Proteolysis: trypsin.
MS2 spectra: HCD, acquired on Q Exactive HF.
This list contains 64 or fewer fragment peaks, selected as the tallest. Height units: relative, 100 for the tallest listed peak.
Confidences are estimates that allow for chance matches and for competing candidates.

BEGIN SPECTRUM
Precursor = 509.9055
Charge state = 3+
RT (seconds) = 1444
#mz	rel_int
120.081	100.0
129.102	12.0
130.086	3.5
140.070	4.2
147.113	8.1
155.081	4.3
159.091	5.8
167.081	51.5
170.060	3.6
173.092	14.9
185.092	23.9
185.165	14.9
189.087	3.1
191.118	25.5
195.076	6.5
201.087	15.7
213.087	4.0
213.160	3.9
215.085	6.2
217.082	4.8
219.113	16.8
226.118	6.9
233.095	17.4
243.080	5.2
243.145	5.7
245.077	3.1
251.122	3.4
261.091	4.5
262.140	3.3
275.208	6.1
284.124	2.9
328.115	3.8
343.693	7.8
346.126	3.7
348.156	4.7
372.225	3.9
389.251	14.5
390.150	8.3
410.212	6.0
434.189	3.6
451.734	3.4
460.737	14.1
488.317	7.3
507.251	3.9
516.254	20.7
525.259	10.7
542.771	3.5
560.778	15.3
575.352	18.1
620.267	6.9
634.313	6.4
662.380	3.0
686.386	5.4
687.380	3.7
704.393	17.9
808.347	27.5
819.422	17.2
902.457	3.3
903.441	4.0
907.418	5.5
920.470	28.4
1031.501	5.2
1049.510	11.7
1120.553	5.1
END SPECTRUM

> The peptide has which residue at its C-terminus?
Lysine [K].

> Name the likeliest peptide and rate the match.
EMFAETDESVNKK
Probability: 0.99

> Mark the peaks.
147.113 = y1 +K | 275.208 = y2 +K | 389.251 = y3 +N | 488.317 = y4 +V | 575.352 = y5 +S | 704.393 = y6 +E | 819.422 = y7 +D | 410.212 = y7 2+ | 920.470 = y8 +T | 460.737 = y8 2+ | 1049.510 = y9 +E | 525.259 = y9 2+ | 1120.553 = y10 +A | 560.778 = y10 2+ | 634.313 = y11 2+ +F | 261.091 = b2 +EM | 129.102 = y1-H2O | 130.086 = y1-NH3 | 372.225 = y3-NH3 | 686.386 = y6-H2O | 343.693 = y6-H2O 2+ | 902.457 = y8-H2O | 903.441 = y8-NH3 | 451.734 = y8-H2O 2+ | 1031.501 = y9-H2O | 516.254 = y9-H2O 2+ | 243.080 = b2-H2O | 390.150 = b3-H2O | 233.095 = a2 | 173.092 = int. AE-CO | 189.087 = int. TD-CO | 191.118 = int. FA-CO | 201.087 = int. AE | 217.082 = int. TD | 219.113 = int. FA | 243.145 = int. NK | 245.077 = int. DE | 328.115 = int. ETD-H2O | 346.126 = int. ETD | 348.156 = int. FAE | 120.081 = imm. F

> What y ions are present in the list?
y1, y2, y3, y4, y5, y6, y7, y8, y9, y10 and y11.

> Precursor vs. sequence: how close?
The calculated value is m/z 509.9047, and the resulting error is +1.6 ppm.

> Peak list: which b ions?
b2.